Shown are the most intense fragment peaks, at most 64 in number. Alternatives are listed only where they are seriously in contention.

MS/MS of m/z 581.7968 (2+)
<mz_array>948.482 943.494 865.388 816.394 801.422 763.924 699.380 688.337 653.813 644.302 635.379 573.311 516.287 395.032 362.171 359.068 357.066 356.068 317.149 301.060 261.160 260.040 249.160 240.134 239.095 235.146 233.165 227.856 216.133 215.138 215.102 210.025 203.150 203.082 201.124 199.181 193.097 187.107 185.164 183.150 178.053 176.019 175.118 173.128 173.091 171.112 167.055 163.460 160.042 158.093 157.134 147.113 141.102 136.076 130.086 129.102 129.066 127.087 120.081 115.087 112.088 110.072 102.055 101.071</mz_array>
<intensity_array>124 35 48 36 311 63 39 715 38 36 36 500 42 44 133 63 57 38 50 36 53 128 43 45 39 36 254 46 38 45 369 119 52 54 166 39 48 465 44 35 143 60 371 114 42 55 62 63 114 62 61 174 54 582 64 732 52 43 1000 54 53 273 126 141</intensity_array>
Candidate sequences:
1. DVFIDGGGVQR - 0.99
PTMs: none
Calculated mass: 1161.5778 Da
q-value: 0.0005
Precursor neutral mass: 1161.579 Da
Peak annotations:
175.118 → y1
516.287 → y5
573.311 → y6
688.337 → y7
801.422 → y8
948.482 → y9
215.102 → b2
362.171 → b3
158.093 → y1-NH3
187.107 → a2
233.165 → FI-CO internal
261.160 → FI internal
101.071 → Imm-Q
112.088 → Imm-R-NH3
120.081 → Imm-F

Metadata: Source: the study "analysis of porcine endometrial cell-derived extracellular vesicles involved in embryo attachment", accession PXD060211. Sample species: Sus scrofa domesticus. Conditions of this sample: strain: primary endometrial cells; material: extracellular vesicles from cell culture medium; medium: DMEM without fetal bovine serum. The peptides come from proteins digested with trypsin. MS instrument: Q Exactive.